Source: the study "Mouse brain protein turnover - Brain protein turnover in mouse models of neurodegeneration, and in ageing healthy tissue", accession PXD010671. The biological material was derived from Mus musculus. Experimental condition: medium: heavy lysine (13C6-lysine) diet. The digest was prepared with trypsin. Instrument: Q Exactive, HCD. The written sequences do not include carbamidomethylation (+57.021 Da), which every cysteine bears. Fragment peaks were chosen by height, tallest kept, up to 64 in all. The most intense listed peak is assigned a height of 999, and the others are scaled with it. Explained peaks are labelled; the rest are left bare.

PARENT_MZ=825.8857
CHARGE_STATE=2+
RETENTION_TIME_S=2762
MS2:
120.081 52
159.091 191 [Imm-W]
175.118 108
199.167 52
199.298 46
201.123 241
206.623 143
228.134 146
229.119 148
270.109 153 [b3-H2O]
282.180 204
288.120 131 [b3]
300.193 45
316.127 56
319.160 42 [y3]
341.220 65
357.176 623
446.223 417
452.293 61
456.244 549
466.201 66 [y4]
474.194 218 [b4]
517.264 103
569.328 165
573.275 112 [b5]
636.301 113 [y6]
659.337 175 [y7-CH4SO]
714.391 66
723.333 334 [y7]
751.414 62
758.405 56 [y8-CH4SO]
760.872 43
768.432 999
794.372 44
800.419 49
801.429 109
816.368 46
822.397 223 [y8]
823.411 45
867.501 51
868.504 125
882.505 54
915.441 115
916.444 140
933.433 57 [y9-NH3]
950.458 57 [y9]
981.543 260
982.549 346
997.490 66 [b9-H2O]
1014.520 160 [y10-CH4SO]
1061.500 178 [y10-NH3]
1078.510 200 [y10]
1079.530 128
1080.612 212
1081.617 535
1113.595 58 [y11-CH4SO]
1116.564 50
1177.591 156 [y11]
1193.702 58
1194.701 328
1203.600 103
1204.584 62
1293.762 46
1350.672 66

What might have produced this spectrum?
#1 ASEWVQQVSGLM(+15.99)DGK, 0.90
Likely interfering peptide: DIQVIVNVPPTVQAR (2+), giving y1 175.118, b2 229.119, b3 357.176, b4 456.244, b5 569.328, y7 768.432, y8 867.501, y9 981.543, y10 1080.612, y11 1193.702